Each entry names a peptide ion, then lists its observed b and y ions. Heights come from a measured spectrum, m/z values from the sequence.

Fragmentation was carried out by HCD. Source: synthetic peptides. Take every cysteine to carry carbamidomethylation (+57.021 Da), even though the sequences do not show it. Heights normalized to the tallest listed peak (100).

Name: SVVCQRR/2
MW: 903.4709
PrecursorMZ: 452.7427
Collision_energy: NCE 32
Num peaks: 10
175.119 78 y_1
187.108 100 b_2
286.176 10 b_3
310.158 8 y_4++
359.693 47 y_5++
409.227 10 y_6++
459.279 4 y_3
619.309 20 y_4
718.378 15 y_5
730.366 24 b_6

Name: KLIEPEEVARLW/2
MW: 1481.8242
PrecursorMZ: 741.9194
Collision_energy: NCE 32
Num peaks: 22
205.097 2 y_1
242.186 9 b_2
318.181 1 y_2
355.270 12 b_3
474.282 2 y_3
484.313 14 b_4
500.267 11 y_8++
545.319 5 y_4
581.366 1 b_5
583.332 3 b_10++
639.874 2 b_11++
644.388 7 y_5
710.408 1 b_6
773.430 8 y_6
839.451 1 b_7
902.473 5 y_7
938.519 1 b_8
999.526 100 y_8
1009.556 1 b_9
1128.568 25 y_9
1241.652 24 y_10
1354.737 8 y_11

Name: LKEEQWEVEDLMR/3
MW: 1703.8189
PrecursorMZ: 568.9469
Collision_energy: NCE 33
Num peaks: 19
175.119 30 y_1
242.186 11 b_2
306.159 19 y_2
371.229 3 b_3
407.708 3 b_6++
419.243 35 y_3
446.216 2 y_7++
472.230 5 b_7++
500.271 5 b_4
534.270 50 y_4
628.330 15 b_5
663.313 100 y_5
762.381 81 y_6
796.375 10 y_12++
814.409 17 b_6
891.424 23 y_7
943.452 22 b_7
1042.520 3 b_8
1077.503 3 y_8

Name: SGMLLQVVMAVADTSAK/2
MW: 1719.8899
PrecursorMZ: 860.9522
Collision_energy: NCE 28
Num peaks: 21
147.113 6 y_1
218.150 2 y_2
276.101 60 b_3
305.182 3 y_3
389.185 51 b_4
406.230 17 y_4
502.269 33 b_5
521.257 12 y_5
592.294 30 y_6
630.328 14 b_6
691.362 21 y_7
729.396 26 b_7
762.399 38 y_8
828.465 12 b_8
893.440 64 y_9
959.505 3 b_9
992.508 100 y_10
1030.542 5 b_10
1091.577 68 y_11
1219.635 72 y_12
1332.719 32 y_13

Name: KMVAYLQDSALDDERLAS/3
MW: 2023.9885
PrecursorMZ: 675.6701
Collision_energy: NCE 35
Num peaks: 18
106.050 26 y_1
177.087 9 y_2
359.211 9 b_3
430.248 18 b_4
446.272 16 y_4
475.244 10 b_8++
575.315 72 y_5
593.312 56 b_5
690.342 52 y_6
706.396 50 b_6
805.369 100 y_7
834.454 20 b_7
918.453 64 y_8
989.490 26 y_9
1036.513 11 b_9
1076.522 18 y_10
1107.550 12 b_10
1191.549 16 y_11

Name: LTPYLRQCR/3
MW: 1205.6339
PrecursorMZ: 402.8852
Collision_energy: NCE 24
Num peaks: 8
175.119 1 y_1
215.139 7 b_2
310.158 1 y_4++
366.700 2 y_5++
448.232 7 y_6++
463.208 1 y_3
496.758 100 y_7++
547.282 8 y_8++